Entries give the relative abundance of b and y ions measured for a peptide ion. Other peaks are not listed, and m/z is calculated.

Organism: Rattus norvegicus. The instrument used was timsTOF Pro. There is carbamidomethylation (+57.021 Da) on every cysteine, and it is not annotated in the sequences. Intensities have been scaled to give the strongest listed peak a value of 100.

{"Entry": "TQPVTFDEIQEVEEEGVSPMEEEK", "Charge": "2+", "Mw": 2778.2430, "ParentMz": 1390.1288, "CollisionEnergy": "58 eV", "peaks": [[1288.606, 87, "b(11)"], [1031.504, 67, "b(9)"], [1005.456, 88, "y(9)"], [948.434, 65, "y(8)"], [918.420, 92, "b(8)"], [849.366, 100, "y(7)"], [789.378, 54, "b(7)"], [762.334, 65, "y(6)"], [674.351, 77, "b(6)"], [426.235, 100, "b(4)"]]}

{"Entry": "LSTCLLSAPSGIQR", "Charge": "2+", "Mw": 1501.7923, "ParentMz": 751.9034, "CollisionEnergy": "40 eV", "peaks": [[1201.636, 23, "y(11)"], [1041.605, 23, "y(10)"], [928.521, 100, "y(9)"], [846.439, 19, "b(8)"], [815.437, 58, "y(8)"], [775.402, 59, "b(7)"], [728.405, 48, "y(7)"], [688.370, 34, "b(6)"], [657.368, 59, "y(6)"], [575.286, 49, "b(5)"], [560.315, 25, "y(5)"], [473.283, 73, "y(4)"], [462.202, 62, "b(4)"]]}

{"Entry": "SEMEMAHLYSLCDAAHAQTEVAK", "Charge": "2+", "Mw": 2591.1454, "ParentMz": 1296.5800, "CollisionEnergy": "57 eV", "peaks": [[1140.564, 24, "y(11)"], [1092.449, 35, "b(9)"], [1025.537, 89, "y(10)"], [929.386, 26, "b(8)"], [746.404, 49, "y(7)"], [477.165, 99, "b(4)"], [348.122, 100, "b(3)"]]}

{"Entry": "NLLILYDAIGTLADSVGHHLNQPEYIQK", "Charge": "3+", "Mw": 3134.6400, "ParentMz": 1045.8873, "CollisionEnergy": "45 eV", "peaks": [[1454.764, 57, "y(26)²⁺"], [1398.222, 75, "y(25)²⁺"], [1341.680, 73, "y(24)²⁺"], [1285.138, 65, "y(23)²⁺"], [1203.606, 57, "y(22)²⁺"], [1110.574, 47, "y(20)²⁺"], [1054.032, 34, "y(19)²⁺"], [974.997, 60, "y(17)²⁺"], [918.455, 46, "y(16)²⁺"], [916.514, 62, "b(8)"], [730.450, 39, "b(6)"], [567.386, 100, "b(5)"], [551.319, 49, "y(4)"], [454.302, 80, "b(4)"], [341.218, 72, "b(3)"]]}

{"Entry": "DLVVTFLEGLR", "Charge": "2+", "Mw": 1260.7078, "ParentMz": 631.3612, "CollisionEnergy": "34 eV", "peaks": [[1033.604, 95, "y(9)"], [934.536, 62, "y(8)"], [917.498, 40, "b(8)"], [835.467, 51, "y(7)"], [734.420, 100, "y(6)"], [587.351, 60, "y(5)"], [345.224, 52, "y(3)"], [328.187, 92, "b(3)"], [229.118, 87, "b(2)"]]}

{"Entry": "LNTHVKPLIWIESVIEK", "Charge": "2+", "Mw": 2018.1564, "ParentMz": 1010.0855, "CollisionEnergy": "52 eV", "peaks": [[1553.930, 17, "y(13)"], [1454.862, 40, "y(12)"], [1326.767, 20, "y(11)"], [1202.704, 16, "b(10)"], [1016.625, 23, "b(9)"], [1003.546, 47, "y(8)"], [903.541, 44, "b(8)"], [817.467, 18, "y(7)"], [790.457, 58, "b(7)"], [704.383, 39, "y(6)"], [693.404, 42, "b(6)"], [575.340, 42, "y(5)"], [565.309, 31, "b(5)"], [488.308, 8, "y(4)"], [466.241, 89, "b(4)"], [389.239, 41, "y(3)"], [329.182, 67, "b(3)"], [276.155, 100, "y(2)"]]}

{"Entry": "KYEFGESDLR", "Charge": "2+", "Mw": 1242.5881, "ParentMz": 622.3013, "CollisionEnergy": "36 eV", "peaks": [[1115.500, 27, "y(9)"], [1069.484, 6, "b(9)"], [956.400, 23, "b(8)"], [952.437, 85, "y(8)"], [823.394, 100, "y(7)"], [754.341, 17, "b(6)"], [676.326, 55, "y(6)"], [619.305, 9, "y(5)"], [568.277, 29, "b(4)"], [490.262, 39, "y(4)"], [421.208, 33, "b(3)"], [403.230, 25, "y(3)"], [292.166, 31, "b(2)"], [288.203, 77, "y(2)"]]}

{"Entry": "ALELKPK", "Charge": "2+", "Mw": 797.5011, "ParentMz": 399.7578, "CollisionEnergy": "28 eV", "peaks": [[727.471, 59, "y(6)"], [652.403, 8, "b(6)"], [614.387, 67, "y(5)"], [485.345, 81, "y(4)"], [372.261, 91, "y(3)"], [244.166, 100, "y(2)"]]}

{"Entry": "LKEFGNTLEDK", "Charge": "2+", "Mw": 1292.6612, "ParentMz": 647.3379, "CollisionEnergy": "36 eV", "peaks": [[1180.584, 22, "y(10)"], [1147.563, 40, "b(10)"], [1052.490, 100, "y(9)"], [1032.536, 19, "b(9)"], [923.447, 48, "y(8)"], [903.493, 30, "b(8)"], [790.409, 29, "b(7)"], [776.378, 65, "y(7)"], [719.357, 45, "y(6)"], [689.362, 27, "b(6)"], [605.314, 27, "y(5)"], [575.319, 27, "b(5)"], [518.297, 31, "b(4)"], [504.266, 34, "y(4)"], [391.182, 36, "y(3)"], [371.229, 72, "b(3)"], [262.140, 32, "y(2)"]]}

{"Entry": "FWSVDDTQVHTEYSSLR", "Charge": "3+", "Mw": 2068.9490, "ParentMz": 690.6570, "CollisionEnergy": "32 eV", "peaks": [[1219.607, 11, "y(10)"], [1091.548, 10, "y(9)"], [1078.484, 9, "b(9)"], [992.480, 10, "y(8)"], [961.948, 10, "y(16)²⁺"], [948.426, 3, "b(16)²⁺"], [868.908, 100, "y(15)²⁺"], [855.421, 14, "y(7)"], [825.392, 31, "y(14)²⁺"], [775.858, 78, "y(13)²⁺"], [754.373, 11, "y(6)"], [750.309, 11, "b(6)"], [718.344, 35, "y(12)²⁺"], [660.831, 14, "y(11)²⁺"], [635.282, 2, "b(5)"], [625.330, 27, "y(5)"], [610.307, 6, "y(10)²⁺"], [546.278, 13, "y(9)²⁺"], [520.255, 11, "b(4)"], [496.743, 16, "y(8)²⁺"], [462.267, 11, "y(4)"], [421.187, 12, "b(3)"], [334.155, 32, "b(2)"]]}

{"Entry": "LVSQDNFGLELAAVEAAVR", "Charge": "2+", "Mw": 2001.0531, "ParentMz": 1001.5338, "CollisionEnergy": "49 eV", "peaks": [[1459.790, 46, "y(14)"], [1358.695, 8, "b(13)"], [1345.747, 37, "y(13)"], [1216.621, 20, "b(11)"], [1198.679, 20, "y(12)"], [1141.658, 43, "y(11)"], [1028.573, 39, "y(10)"], [974.494, 23, "b(9)"], [899.531, 48, "y(9)"], [861.410, 48, "b(8)"], [804.389, 83, "b(7)"], [786.447, 50, "y(8)"], [715.410, 98, "y(7)"], [657.320, 49, "b(6)"], [644.373, 100, "y(6)"], [545.304, 69, "y(5)"], [543.277, 50, "b(5)"], [428.250, 39, "b(4)"], [416.262, 44, "y(4)"], [345.224, 51, "y(3)"], [213.160, 57, "b(2)"]]}